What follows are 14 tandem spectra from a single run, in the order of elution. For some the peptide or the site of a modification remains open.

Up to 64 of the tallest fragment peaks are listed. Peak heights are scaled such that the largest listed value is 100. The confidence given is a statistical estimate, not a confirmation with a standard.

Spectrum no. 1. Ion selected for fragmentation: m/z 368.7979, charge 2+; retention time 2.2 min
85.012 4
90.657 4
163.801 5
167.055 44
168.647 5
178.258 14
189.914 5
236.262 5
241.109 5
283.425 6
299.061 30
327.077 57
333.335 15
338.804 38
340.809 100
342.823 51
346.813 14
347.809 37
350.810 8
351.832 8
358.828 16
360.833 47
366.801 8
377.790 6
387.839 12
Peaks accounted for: no ion series assigned
Call: unidentified
Neutral mass: 735.581 Da

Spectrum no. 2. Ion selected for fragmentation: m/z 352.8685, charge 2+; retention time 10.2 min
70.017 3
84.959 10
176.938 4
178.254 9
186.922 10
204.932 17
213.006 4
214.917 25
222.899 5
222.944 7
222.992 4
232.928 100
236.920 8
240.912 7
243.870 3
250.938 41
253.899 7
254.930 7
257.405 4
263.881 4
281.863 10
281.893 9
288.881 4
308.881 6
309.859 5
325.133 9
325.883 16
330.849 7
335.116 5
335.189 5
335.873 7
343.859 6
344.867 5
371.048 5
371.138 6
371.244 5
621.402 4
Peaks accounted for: no ion series assigned
Call: unknown
Neutral mass: 703.722 Da

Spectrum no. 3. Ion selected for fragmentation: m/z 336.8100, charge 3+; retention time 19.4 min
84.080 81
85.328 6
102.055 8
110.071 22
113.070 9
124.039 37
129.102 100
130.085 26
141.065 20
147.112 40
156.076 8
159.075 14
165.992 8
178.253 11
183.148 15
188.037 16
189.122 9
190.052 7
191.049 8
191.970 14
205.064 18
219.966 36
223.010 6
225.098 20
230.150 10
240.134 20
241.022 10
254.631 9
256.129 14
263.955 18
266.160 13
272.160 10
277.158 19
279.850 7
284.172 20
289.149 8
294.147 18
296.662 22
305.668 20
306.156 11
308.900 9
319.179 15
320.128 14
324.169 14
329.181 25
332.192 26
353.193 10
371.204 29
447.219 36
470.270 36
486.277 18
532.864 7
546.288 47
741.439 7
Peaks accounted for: 129.102 (y(1)-18), 84.080 (imm. K-17), 147.112 (y(1)), 371.204 (y(3)), 130.085 (y(1)-17), 110.071 (imm. H), 284.172 (y(2)), 266.160 (y(2)-18), 353.193 (y(3)-18), 254.631 (y(4)^2), 190.052 (b(1))
Call: [+42.0106]-M[+15.9949]C[+71.0371]HHSHK
Match confidence: 85%
Neutral mass: 1007.408 Da

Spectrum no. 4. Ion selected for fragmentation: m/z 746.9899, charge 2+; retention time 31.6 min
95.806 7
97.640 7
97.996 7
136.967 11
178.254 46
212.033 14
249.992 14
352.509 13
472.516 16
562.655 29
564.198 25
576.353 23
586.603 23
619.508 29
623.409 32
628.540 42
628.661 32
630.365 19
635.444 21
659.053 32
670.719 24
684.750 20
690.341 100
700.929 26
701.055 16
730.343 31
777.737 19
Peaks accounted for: no ion series assigned
Call: not identified
Neutral mass: 1491.965 Da

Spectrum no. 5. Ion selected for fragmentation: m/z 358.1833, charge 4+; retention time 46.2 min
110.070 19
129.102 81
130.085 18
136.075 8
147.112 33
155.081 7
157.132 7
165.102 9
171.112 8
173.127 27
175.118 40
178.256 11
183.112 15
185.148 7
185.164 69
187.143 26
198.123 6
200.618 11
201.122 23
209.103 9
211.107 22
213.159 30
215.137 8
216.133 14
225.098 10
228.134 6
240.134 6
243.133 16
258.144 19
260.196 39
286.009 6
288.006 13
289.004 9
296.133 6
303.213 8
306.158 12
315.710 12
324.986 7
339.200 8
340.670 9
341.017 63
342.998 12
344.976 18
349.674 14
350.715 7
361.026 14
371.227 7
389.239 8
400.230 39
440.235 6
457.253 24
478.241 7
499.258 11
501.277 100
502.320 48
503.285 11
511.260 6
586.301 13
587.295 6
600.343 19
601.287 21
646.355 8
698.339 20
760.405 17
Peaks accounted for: 175.118 (y(1)), 601.287 (y(5)), 698.339 (y(6)), 110.070 (imm. H), 349.674 (y(6)^2), 306.158 (y(2)), 209.103 (b(2)), 340.670 (y(6)-18^2), 478.241 (b(5)-18), 296.133 (b(3))
Call: AHSISHVPGTHMR
Match confidence: 90%
Formula: C60H96N22O17S
Monoisotopic mass: 1428.7045 Da
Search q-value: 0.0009
Neutral mass: 1428.704 Da

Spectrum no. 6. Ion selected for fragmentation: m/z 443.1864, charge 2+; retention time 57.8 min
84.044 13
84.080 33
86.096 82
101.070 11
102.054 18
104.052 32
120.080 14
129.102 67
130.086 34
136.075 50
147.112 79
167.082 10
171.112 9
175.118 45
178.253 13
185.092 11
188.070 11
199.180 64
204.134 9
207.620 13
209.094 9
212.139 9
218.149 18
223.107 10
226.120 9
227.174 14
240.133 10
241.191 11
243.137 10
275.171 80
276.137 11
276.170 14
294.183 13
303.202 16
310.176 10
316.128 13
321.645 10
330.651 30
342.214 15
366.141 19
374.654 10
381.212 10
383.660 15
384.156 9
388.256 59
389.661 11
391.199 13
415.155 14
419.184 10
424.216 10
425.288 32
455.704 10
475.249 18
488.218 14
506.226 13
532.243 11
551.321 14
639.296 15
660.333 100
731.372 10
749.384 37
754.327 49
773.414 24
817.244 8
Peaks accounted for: 147.112 (y(1)), 129.102 (y(1)-18), 754.327 (y(6)), 130.086 (y(1)-17), 84.080 (imm. K-17), 104.052 (imm. M), 102.054 (imm. E), 639.296 (y(5)), 120.080 (imm. F), 276.170 (y(2)-18), 84.044 (imm. E-18), 294.183 (y(2)), 381.212 (y(3))
Call: MDEESFK
Match confidence: 85%
Formula: C37H56N8O15S
Monoisotopic mass: 884.3586 Da
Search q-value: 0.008
Neutral mass: 884.358 Da

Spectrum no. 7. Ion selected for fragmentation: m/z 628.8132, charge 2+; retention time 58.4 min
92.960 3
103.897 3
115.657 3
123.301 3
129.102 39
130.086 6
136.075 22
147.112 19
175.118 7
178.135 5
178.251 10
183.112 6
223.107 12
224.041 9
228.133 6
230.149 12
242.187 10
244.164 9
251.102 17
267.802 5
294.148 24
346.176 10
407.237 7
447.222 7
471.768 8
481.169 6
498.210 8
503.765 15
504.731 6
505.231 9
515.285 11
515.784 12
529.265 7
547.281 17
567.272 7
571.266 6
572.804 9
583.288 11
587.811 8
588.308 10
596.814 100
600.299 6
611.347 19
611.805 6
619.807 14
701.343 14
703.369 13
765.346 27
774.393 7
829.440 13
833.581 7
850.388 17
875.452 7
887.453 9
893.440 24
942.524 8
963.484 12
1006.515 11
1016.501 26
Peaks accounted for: 596.814 (precursor-64^2), 129.102 (y(1)-18), 765.346 (y(6)), 893.440 (y(7)), 294.148 (y(2)), 136.075 (imm. Y), 147.112 (y(1)), 547.281 (y(9)^2), 850.388 (b(7)), 251.102 (b(2)), 503.765 (y(8)^2), 701.343 (y(6)-64), 619.807 (precursor-18^2), 829.440 (y(7)-64), 515.784 (y(9)-64^2 isotope), 223.107 (a(2)), 963.484 (b(8)), 230.149 (y(2)-64), 515.285 (y(9)-64^2), 1006.515 (y(8)), 346.176 (b(3)-18), 471.768 (y(8)-64^2), 942.524 (y(8)-64), 447.222 (y(7)^2), 407.237 (y(3)), 130.086 (y(1)-17)
Call: YSLKDNEIM[+15.9949]K
Match confidence: 99%
Formula: C54H89N13O19S
Monoisotopic mass: 1255.6118 Da
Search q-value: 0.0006
Neutral mass: 1255.612 Da

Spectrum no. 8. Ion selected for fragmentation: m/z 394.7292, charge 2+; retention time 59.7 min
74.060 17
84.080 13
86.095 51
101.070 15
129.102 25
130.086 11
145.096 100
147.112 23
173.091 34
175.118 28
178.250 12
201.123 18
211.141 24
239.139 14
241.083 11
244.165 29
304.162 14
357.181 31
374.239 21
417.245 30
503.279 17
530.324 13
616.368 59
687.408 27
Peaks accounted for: 145.096 (a(2)), 616.368 (y(5)), 86.095 (imm. L/I), 173.091 (b(2)), 687.408 (y(6)), 129.102 (y(1)-18), 147.112 (y(1)), 374.239 (y(3)), 74.060 (a(1)), 503.279 (y(4)), 84.080 (imm. K-17), 130.086 (y(1)-17)
Call: TALENLK
Match confidence: 90%
Formula: C34H61N9O12
Monoisotopic mass: 787.4440 Da
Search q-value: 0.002
Neutral mass: 787.444 Da

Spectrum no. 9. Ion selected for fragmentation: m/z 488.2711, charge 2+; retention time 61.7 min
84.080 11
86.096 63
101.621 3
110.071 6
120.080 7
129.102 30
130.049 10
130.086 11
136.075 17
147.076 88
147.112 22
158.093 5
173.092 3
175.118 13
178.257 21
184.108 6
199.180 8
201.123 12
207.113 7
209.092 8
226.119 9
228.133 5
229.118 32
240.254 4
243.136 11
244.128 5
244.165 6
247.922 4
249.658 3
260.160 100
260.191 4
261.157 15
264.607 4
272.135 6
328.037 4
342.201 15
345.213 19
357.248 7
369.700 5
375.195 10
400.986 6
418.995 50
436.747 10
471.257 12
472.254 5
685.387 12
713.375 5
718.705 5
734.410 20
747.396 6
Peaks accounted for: no ion series assigned
Call: unknown
Neutral mass: 974.528 Da

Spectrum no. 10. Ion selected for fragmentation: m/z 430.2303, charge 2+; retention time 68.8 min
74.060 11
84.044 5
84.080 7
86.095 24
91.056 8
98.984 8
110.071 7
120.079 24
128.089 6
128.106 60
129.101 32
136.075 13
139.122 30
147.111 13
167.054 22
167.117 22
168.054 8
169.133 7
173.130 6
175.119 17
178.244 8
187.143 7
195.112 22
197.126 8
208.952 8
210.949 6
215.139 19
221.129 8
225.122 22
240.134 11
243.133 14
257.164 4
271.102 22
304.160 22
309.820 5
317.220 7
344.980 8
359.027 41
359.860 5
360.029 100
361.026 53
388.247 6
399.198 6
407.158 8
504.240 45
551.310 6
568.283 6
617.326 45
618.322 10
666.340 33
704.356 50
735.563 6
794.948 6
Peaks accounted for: no ion series assigned
Call: unidentified
Neutral mass: 858.446 Da

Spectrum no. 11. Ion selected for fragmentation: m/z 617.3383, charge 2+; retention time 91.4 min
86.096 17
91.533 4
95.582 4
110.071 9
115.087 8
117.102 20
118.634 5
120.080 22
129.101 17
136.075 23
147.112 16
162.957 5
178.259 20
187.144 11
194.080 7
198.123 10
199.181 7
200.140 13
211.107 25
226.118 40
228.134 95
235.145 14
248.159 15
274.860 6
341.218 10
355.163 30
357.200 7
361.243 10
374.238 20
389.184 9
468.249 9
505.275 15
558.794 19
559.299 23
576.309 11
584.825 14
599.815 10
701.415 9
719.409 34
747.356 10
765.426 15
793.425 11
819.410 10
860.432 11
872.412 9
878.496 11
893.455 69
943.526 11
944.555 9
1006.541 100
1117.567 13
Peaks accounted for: 1006.541 (y(8)), 228.134 (b(2)), 893.455 (y(7)), 719.409 (y(6)), 211.107 (b(2)-17), 559.299 (y(9)-18^2 isotope), 374.238 (y(3)), 558.794 (y(9)-18^2), 129.101 (y(1)-18), 86.096 (imm. L/I), 147.112 (y(1)), 505.275 (y(4)), 200.140 (a(2)), 1117.567 (y(9)-17), 860.432 (b(7)), 341.218 (b(3)), 389.184 (internal LC[+71.0371]T)
Call: VQLC[+71.0371]TLMNIK
Match confidence: 90%
Neutral mass: 1232.662 Da

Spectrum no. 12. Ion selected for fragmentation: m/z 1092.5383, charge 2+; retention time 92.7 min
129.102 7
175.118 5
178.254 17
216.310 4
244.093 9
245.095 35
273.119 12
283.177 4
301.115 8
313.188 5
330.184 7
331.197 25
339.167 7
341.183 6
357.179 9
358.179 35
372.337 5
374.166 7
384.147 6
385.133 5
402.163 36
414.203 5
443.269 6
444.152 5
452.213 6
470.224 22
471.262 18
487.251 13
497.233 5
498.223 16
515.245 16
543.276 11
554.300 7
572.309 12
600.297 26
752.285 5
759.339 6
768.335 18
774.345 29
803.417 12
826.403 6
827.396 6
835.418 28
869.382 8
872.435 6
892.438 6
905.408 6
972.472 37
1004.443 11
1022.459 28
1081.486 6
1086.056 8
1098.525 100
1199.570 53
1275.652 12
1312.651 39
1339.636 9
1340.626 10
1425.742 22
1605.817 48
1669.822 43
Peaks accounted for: 1098.525 (y(10)), 1199.570 (y(11)), 1669.822 (y(15)), 1312.651 (y(12)), 402.163 (b(4)), 245.095 (internal PM[+15.9949]), 358.179 (internal LPM[+15.9949]), 774.345 (y(7)), 835.418 (y(15)^2), 600.297 (y(6)), 331.197 (y(3)), 1425.742 (y(13)), 471.262 (internal LPM[+15.9949]I), 515.245 (b(5)), 498.223 (b(5)-17), 487.251 (a(5)), 803.417 (y(15)-64^2), 273.119 (b(3)), 572.309 (internal PM[+15.9949]ILT), 543.276 (y(5)), 244.093 (internal NE), 357.179 (internal NEL), 301.115 (internal GNE), 374.166 (a(4)), 339.167 (internal NEL-18), 129.102 (y(1)-18), 759.339 (b(7)), 384.147 (b(4)-18), 826.403 (y(15)-18^2), 313.188 (y(3)-18), 385.133 (b(4)-17), 444.152 (internal C[+71.0371]GPD), 497.233 (b(5)-18)
Call: TGNELPM[+15.9949]ILTPNIC[+71.0371]GPDPSK
Match confidence: 45%
Alternatives: TGNELPM[+15.9949]ILTPNLC[+71.0371]GPDPSK, 45%
These differ only by I and L, which have the same mass.
Neutral mass: 2183.062 Da

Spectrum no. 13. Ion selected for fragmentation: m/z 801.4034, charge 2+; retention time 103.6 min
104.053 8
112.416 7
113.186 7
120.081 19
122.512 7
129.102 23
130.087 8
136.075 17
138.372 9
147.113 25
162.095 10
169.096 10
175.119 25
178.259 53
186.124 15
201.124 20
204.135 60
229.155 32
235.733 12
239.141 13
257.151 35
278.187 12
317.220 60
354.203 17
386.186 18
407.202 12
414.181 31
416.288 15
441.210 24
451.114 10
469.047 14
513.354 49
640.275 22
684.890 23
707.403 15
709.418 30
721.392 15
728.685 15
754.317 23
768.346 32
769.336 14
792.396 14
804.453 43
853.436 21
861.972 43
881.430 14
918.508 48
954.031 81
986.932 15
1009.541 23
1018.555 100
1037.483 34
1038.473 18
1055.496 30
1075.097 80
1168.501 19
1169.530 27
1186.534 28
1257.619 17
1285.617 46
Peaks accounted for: no ion series assigned
Call: unassigned
Neutral mass: 1600.792 Da

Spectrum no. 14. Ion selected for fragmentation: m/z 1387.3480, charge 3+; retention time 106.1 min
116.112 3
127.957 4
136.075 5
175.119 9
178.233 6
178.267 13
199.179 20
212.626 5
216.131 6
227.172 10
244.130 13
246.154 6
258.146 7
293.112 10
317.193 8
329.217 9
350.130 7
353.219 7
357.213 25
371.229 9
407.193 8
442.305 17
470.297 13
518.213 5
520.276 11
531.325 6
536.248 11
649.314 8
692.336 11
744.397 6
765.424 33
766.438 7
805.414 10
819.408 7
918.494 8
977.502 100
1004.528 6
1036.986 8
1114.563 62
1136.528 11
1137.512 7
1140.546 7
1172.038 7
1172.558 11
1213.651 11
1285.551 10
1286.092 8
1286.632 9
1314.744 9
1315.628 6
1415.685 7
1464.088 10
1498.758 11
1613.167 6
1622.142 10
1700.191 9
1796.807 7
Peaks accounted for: 977.502 (y(9)), 1114.563 (y(10)), 765.424 (y(7)), 357.213 (internal ISGV), 199.179 (a(2)), 442.305 (a(5)), 470.297 (b(5)), 244.130 (internal SGV), 1136.528 (y(20)^2), 1498.758 (y(14)-64), 293.112 (internal YE), 227.172 (b(2)), 371.229 (b(4)), 175.119 (y(1)), 317.193 (y(3)), 918.494 (b(9)), 407.193 (internal SGVY), 1172.038 (y(21)^2), 353.219 (b(4)-18), 258.146 (internal ISG), 246.154 (y(2)), 744.397 (b(7)-18), 531.325 (y(5)), 136.075 (imm. Y)
Call: IISGVYEGVTTIELDNLAAETC[+71.0371]AYM[+15.9949]TTVHPDYATLAAR
Match confidence: 90%
Neutral mass: 4159.022 Da

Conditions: Experimental condition: organism: Saccharomyces cerevisiae. Protease for the digest: trypsin. Fragmented by HCD.